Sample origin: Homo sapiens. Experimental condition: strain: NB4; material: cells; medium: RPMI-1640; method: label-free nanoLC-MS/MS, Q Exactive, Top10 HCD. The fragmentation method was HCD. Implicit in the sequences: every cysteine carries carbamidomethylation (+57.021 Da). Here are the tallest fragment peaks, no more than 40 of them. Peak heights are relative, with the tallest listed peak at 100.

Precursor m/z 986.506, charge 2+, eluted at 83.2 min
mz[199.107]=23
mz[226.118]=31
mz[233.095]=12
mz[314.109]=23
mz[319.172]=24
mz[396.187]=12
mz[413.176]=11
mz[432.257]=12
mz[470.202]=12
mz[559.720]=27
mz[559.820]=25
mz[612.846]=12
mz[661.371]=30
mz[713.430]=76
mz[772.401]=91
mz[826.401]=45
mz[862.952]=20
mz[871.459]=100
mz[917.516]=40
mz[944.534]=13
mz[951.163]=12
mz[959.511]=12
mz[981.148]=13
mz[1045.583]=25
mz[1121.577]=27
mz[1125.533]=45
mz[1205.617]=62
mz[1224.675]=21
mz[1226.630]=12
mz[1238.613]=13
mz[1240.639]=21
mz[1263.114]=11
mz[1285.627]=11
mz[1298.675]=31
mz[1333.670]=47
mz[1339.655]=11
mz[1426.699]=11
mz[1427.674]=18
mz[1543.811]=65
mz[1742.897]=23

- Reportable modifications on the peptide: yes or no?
  Modifications to report: none.

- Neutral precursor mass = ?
  Take the m/z, subtract 1.00728, multiply what remains by 2, and you get 1970.997 Da.

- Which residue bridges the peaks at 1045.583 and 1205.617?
  The distance between the peaks is 160.034, which fits the residue mass of cysteine (C) with carbamidomethylation, 160.031.

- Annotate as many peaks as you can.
  199.107 is int PT; 319.172 is y3; 432.257 is y4; 713.430 is y7; 772.401 is y14^2; 862.952 is y16-17^2; 871.459 is y16^2; 917.516 is y9; 1045.583 is y10; 1205.617 is y11; 1333.670 is y12; 1543.811 is y14

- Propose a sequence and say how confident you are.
  TEPTPIQCQGFPLALSGR (firm)